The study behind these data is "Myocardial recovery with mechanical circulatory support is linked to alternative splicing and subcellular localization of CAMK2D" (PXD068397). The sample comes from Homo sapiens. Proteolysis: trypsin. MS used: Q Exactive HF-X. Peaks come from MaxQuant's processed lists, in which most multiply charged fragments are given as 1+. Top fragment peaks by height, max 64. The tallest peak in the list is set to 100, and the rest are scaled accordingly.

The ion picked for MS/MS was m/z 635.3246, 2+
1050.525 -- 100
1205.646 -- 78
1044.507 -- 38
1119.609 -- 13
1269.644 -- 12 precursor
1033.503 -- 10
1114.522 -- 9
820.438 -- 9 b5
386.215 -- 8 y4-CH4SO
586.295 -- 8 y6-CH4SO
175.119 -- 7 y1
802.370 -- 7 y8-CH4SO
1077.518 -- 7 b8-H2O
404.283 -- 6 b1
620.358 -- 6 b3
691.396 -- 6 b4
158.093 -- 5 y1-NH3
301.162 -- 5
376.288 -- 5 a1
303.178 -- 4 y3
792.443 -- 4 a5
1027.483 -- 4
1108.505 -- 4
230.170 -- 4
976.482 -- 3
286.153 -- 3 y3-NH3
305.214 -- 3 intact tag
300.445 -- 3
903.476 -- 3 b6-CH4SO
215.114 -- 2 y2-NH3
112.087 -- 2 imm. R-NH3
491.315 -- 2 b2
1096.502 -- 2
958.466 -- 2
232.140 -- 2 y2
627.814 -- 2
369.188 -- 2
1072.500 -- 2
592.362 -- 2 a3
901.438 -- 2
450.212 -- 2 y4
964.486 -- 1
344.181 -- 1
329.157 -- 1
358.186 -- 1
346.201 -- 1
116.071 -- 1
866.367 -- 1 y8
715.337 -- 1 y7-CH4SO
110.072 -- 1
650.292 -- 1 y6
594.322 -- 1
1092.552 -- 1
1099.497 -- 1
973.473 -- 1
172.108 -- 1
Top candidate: [TMTpro]-VSEAEM[Oxidation]AGR
Confidence: firm
Theoretical neutral mass: 1268.6355 Da; Bond coverage: 8 of 8; From protein: Fibulin-2 (FBLN2, P98095); Taxon: Homo sapiens; Stretches of unproven order: none